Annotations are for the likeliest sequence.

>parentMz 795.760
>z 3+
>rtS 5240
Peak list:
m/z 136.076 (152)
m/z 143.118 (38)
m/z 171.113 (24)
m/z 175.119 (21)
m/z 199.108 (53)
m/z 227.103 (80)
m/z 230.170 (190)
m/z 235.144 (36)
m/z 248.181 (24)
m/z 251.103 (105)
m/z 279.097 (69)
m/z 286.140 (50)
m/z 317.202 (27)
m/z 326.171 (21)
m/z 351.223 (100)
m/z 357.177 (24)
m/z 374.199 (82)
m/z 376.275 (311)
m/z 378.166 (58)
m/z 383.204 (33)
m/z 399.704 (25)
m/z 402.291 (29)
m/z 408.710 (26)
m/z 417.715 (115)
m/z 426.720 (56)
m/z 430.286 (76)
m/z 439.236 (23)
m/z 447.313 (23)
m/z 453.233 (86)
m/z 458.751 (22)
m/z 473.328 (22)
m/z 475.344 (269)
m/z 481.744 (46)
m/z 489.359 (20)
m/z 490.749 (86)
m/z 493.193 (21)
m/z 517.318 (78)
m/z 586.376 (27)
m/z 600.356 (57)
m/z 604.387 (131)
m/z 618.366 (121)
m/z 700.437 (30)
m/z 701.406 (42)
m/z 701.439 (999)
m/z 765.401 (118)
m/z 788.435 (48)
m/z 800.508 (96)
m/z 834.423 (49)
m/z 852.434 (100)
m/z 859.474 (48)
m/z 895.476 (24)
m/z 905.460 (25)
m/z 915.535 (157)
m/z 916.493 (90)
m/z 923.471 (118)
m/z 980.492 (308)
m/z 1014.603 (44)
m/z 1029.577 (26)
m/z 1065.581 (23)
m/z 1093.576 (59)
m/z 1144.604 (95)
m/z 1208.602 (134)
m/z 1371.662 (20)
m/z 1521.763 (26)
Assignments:
| m/z | ion |
|---|---|
| 376.275 | y1 +K(+229.16) |
| 475.344 | y2 +V |
| 604.387 | y3 +E |
| 701.439 | y4 +P |
| 351.223 | y4²⁺ |
| 800.508 | y5 +V |
| 915.535 | y6 +D |
| 1014.603 | y7 +V |
| 317.202 | b1 +(+229.16)-S |
| 430.286 | b2 +I |
| 517.318 | b3 +S |
| 618.366 | b4 +T |
| 765.401 | b5 +M(+15.99) |
| 852.434 | b6 +S |
| 923.471 | b7 +A |
| 980.492 | b8 +G |
| 1093.576 | b9 +I |
| 1208.602 | b10 +D |
| 1371.662 | b11 +Y |
| 586.376 | y3-H2O |
| 600.356 | b4-H2O |
| 701.406 | b5-CH4SO |
| 788.435 | b6-CH4SO |
| 834.423 | b6-H2O |
| 859.474 | b7-CH4SO |
| 905.460 | b7-H2O |
| 916.493 | b8-CH4SO |
| 1029.577 | b9-CH4SO |
| 1144.604 | b10-CH4SO |
| 1521.763 | b13-CH4SO |
| 402.291 | a2 |
| 895.476 | a7 |
| 1065.581 | a9 |
| 143.118 | internal GI-CO |
| 171.113 | internal GI |
| 199.108 | internal PE-CO |
| 227.103 | internal PE |
| 251.103 | internal DY-CO |
| 279.097 | internal DY |
| 286.140 | internal GID |
| 326.171 | internal VPE |
| 357.177 | internal AGID |
| 378.166 | internal DYV |
| 493.193 | internal DYVD |
| 136.076 | Imm-Y |
| 230.170 | tag ion |
Proposed peptides:
  (+229.16)-SISTM(+15.99)SAGIDYVDVPEVK(+229.16) [99%]
Mods: a TMT 6/10/11-plex tag on the N-terminus, oxidation on M5 and a TMT 6/10/11-plex tag on K18 | Chemical formula: C99[13C]8H175N21[15N]2O35S | Monoisotopic mass: 2384.2551 Da | Explained intensity: 86% | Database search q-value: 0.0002

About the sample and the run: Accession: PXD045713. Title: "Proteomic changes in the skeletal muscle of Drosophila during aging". The sample originates from Drosophila melanogaster. The sample: run type: fraction series; strain: w1118; material: thorax (skeletal muscle), male; mixed conditions: age 1 week and 8 weeks; fraction: 12. Digestion: trypsin. The peptide ions were fragmented by HCD; the mass spectrometer was Orbitrap Fusion.